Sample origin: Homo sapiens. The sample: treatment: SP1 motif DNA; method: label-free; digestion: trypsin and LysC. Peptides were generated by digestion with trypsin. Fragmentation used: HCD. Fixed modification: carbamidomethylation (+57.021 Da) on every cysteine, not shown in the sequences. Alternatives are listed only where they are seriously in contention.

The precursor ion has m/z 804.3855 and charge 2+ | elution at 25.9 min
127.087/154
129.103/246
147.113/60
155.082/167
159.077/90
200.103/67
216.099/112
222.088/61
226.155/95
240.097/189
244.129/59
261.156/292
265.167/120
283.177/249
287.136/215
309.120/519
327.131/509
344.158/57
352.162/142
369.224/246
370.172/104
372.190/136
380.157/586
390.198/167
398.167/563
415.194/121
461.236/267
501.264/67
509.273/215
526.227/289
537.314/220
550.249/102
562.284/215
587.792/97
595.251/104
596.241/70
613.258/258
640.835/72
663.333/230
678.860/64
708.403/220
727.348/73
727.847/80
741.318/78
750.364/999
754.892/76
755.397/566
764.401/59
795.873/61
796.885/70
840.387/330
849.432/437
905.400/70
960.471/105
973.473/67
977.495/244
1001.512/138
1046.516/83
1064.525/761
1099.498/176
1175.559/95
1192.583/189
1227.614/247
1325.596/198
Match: QQSAQSQVSTTAENK isolated at M+1 - probable, 90%
Molecular formula: C63H107N21O28
Monoisotopic mass: 1605.7594 Da
Intensity explained: 58%
Bond coverage: 12 of 14
From protein: RNA cytidine acetyltransferase (NAT10, Q9H0A0)
Protein positions: 433-447
Taxon: Homo sapiens
Neutral mass: 1606.756 Da (M+1 peak)
Fragment assignments: y1-H2O 129.10; y1 147.11; int. SA 159.08; int. AQ 200.10; int. QS 216.10; b2-NH3 240.10; y2-NH3 244.13; y2 261.16; int. QSA 287.14; b3-NH3 327.13; b3 344.16; y3-H2O 372.19; y3 390.20; b4-NH3 398.17; b4 415.19; y4 461.24; b5-NH3 526.23; y5 562.28; y11-H2O++ 587.79; b6-NH3 613.26; y6 663.33; b7-NH3 741.32; y7 750.36; b8-NH3 840.39; y8 849.43; y9-NH3 960.47; y9 977.50; y10-H2O 1046.52; y10 1064.53; y11-NH3 1175.56; y11 1192.58